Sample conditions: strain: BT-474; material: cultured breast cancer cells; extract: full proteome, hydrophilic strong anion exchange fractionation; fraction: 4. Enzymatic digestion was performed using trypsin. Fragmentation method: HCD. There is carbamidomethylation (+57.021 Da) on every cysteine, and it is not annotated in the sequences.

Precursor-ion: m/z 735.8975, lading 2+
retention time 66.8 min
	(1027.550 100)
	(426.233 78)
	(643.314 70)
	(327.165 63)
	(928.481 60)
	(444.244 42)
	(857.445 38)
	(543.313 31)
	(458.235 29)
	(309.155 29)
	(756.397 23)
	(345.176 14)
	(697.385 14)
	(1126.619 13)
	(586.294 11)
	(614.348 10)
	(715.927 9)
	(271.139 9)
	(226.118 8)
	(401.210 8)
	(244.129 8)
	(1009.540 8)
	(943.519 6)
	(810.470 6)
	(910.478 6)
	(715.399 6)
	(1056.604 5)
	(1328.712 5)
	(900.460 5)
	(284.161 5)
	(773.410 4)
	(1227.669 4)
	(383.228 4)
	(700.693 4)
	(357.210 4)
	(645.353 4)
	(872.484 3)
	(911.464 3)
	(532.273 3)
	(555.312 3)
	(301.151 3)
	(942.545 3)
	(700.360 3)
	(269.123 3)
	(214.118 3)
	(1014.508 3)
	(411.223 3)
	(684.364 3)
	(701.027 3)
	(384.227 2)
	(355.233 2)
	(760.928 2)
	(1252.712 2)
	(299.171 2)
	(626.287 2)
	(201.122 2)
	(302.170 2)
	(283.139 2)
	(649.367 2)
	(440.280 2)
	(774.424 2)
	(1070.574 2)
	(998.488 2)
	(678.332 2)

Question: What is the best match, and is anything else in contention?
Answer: [Carbamyl]-VTTVVATLGQGPER
Est. probability: 99%

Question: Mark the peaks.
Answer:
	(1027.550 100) [y10+]
	(426.233 78) [b4-H2O+]
	(643.314 70) [y6+]
	(327.165 63) [b3-H2O+]
	(928.481 60) [y9+]
	(444.244 42) [b4+]
	(857.445 38) [y8+]
	(543.313 31) [b5+]
	(458.235 29) [y4+]
	(309.155 29) [none]
	(756.397 23) [y7+]
	(345.176 14) [b3+]
	(697.385 14) [b7-H2O+]
	(1126.619 13) [y11+]
	(586.294 11) [y5+]
	(614.348 10) [b6+]
	(715.927 9) [none]
	(271.139 9) [none]
	(226.118 8) [b2-H2O+]
	(401.210 8) [y3+]
	(244.129 8) [b2+]
	(1009.540 8) [y10-H2O+]
	(943.519 6) [none]
	(810.470 6) [b8-H2O+]
	(910.478 6) [y9-H2O+]
	(715.399 6) [b7+]
	(1056.604 5) [none]
	(1328.712 5) [y13+]
	(900.460 5) [none]
	(284.161 5) [TTV-H2O internal]
	(773.410 4) [none]
	(1227.669 4) [y12+]
	(383.228 4) [none]
	(700.693 4) [none]
	(357.210 4) [none]
	(645.353 4) [none]
	(872.484 3) [none]
	(911.464 3) [y9-NH3+]
	(532.273 3) [none]
	(555.312 3) [none]
	(301.151 3) [none]
	(942.545 3) [none]
	(700.360 3) [none]
	(269.123 3) [none]
	(214.118 3) [none]
	(1014.508 3) [none]
	(411.223 3) [none]
	(684.364 3) [none]
	(701.027 3) [none]
	(384.227 2) [none]
	(355.233 2) [none]
	(760.928 2) [none]
	(1252.712 2) [none]
	(299.171 2) [LGQ internal]
	(626.287 2) [y6-NH3+]
	(201.122 2) [TV internal]
	(302.170 2) [TTV internal]
	(283.139 2) [QGP internal]
	(649.367 2) [none]
	(440.280 2) [none]
	(774.424 2) [none]
	(1070.574 2) [b11+]
	(998.488 2) [none]
	(678.332 2) [none]

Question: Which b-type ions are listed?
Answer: b2, b3, b4, b5, b6, b7 and b11.

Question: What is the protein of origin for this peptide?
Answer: Glycogen synthase kinase-3 alpha (GSK3A, P49840), residues 100 to 113.